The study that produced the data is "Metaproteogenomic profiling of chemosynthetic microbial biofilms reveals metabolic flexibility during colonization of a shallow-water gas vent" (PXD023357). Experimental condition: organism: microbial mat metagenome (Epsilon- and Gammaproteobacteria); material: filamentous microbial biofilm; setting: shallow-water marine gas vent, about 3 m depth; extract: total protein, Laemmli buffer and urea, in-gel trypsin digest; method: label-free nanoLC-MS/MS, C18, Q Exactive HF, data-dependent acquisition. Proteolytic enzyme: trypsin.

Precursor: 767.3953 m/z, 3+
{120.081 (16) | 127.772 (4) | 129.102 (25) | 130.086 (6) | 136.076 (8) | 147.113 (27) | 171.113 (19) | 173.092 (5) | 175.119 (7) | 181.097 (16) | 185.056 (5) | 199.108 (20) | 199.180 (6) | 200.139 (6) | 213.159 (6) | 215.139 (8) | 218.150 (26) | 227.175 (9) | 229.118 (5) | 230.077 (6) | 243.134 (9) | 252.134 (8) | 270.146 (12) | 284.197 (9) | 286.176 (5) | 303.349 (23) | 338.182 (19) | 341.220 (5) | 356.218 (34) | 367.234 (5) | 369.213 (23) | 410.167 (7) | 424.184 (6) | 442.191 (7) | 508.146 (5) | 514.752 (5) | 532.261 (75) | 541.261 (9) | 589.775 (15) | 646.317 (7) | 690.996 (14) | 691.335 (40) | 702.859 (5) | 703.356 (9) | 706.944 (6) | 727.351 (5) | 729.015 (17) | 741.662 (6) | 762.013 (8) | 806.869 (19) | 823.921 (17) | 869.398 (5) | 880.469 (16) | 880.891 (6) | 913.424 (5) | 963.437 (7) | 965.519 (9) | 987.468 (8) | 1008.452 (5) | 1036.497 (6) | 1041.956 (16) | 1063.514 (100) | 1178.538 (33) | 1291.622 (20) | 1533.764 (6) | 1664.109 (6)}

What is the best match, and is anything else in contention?
GDPTAVLLEILDPEQNKEYR
Confidence: confident, 99%

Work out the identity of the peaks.
136.076 immonium Y, 175.119 y1, 252.134 int. PTA-H2O, 270.146 int. PTA, 284.197 int. AVL, 338.182 y2, 356.218 int. LLE, 369.213 int. PTAV, 424.184 b5-H2O, 442.191 b5, 532.261 y8^2, 541.261 b6, 589.775 y9^2, 646.317 y10^2, 702.859 y11^2, 823.921 y13^2, 880.469 y14^2, 965.519 y16^2, 1063.514 y8, 1178.538 y9, 1291.622 y10, 1533.764 y12